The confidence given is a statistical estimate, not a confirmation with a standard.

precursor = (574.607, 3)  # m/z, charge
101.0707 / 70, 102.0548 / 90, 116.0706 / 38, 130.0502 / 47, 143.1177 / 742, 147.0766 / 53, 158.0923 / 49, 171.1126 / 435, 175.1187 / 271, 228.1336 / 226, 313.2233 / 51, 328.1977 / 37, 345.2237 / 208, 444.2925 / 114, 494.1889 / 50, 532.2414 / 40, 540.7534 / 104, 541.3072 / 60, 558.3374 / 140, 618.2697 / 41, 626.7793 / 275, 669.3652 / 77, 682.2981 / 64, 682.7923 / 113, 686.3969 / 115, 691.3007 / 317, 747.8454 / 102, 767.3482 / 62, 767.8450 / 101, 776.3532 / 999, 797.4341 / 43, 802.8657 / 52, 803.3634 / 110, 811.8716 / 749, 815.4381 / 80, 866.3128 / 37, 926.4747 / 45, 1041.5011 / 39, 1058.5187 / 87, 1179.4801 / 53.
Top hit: VAGLEGDNEEQNVGIR with a sodium ion in place of a proton (+21.982 Da) (unlocalised)
Confidence: probable
Could also be: none
Protein: Chaperonin GroEL (groL, A0ABD4KMS5)
Protein positions: 426-441
Fragment ions:
- immonium Q, 101.0707
- immonium E, 102.0548
- a2, 143.1177
- y1-NH3, 158.0923
- b2, 171.1126
- y1, 175.1187
- b3, 228.1336
- y3-NH3, 328.1977
- y3, 345.2237
- y4, 444.2925
- y5-NH3, 541.3072
- y5, 558.3374
- y11-NH3^2+, 618.2697
- y11^2+, 626.7793
- y6-NH3, 669.3652
- y12-H2O^2+, 682.2981
- y12-NH3^2+, 682.7923
- y6, 686.3969
- y12^2+, 691.3007
- y13^2+, 747.8454
- y14-H2O^2+, 767.3482
- y14-NH3^2+, 767.8450
- y14^2+, 776.3532
- y15-H2O^2+, 802.8657
- y15-NH3^2+, 803.3634
- y15^2+, 811.8716
- y7, 815.4381
- y8-H2O, 926.4747
- y9-NH3, 1041.5011
- y9, 1058.5187

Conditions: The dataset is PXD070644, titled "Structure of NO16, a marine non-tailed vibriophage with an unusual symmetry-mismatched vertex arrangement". The study's record names Vibrio anguillarum and Elsinorevirus NO16. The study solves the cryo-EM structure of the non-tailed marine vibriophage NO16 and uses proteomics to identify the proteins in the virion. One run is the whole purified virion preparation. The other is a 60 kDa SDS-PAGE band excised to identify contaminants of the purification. Purified virions were digested with trypsin on S-Trap; a 60 kDa gel band was digested in-gel with trypsin. NanoLC on a C18 column, 47 min gradient, Orbitrap Exploris 240, DDA top 20, HCD, positive mode. Sample details: material: SDS-PAGE gel band (60 kDa) of purified phage preparation; extract: in-gel trypsin digestion. Proteolytic enzyme: trypsin. Precursors were fragmented using HCD; instrument: Orbitrap Exploris 240.